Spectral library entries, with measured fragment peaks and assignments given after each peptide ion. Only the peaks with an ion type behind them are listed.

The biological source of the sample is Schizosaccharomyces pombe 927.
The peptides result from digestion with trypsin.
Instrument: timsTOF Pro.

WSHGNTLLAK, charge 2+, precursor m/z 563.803
331.232  17 y(3)
386.205  16 internal GNTL
393.162  14 b(3)-H2O
444.320  16 y(4)
555.296  45 precursor-NH3 2+
665.284  26 b(6)-H2O
666.262  19 b(6)-NH3
683.295  17 b(6)
716.435  83 y(7)
768.377  28 a(7)
796.370  63 b(7)
853.495  100 y(8)
892.445  45 b(8)-NH3
909.452  17 b(8)
940.526  54 y(9)
Confidence: 0.99

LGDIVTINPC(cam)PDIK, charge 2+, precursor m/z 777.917
260.195  5 y(2)
286.138  50 b(3)
371.229  48 a(4)
385.207  17 internal GDIV
399.222  26 b(4)
454.266  5 y(4)-H2O
470.171  9 internal PC(cam)PD
470.296  16 a(5)
472.276  51 y(4)
498.291  19 b(5)
571.347  6 a(6)
581.329  25 b(6)-H2O
583.252  10 internal PC(cam)PDI
599.339  14 b(6)
632.308  14 y(5)
694.416  17 b(7)-H2O
712.425  6 b(7)
729.360  100 y(6)
826.379  12 y(7)-NH3
826.472  5 b(8)
843.402  75 y(7)
956.484  30 y(8)
1057.535  88 y(9)
1156.603  35 y(10)
1554.824  8 precursor
Confidence: 0.99

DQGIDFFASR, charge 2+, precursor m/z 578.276
227.063  3 b(2)-NH3
301.111  6 b(3)
333.185  5 y(3)
397.169  6 b(4)-NH3
480.256  23 y(4)
610.296  7 y(5)-NH3
627.324  55 y(5)
724.349  3 y(6)-H2O
725.323  7 y(6)-NH3
742.352  100 y(6)
855.437  15 y(7)
912.460  77 y(8)
Confidence: 0.99

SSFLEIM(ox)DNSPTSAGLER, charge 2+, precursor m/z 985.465
417.211  11 b(4)-H2O
417.245  8 y(3)
474.267  37 y(4)
545.304  11 y(5)
564.269  54 b(5)
632.338  45 y(6)
677.348  54 b(6)
824.389  33 b(7)
830.433  85 y(8)
917.467  13 y(9)
1014.500  11 y(10)-NH3
1969.923  100 precursor
Confidence: 0.98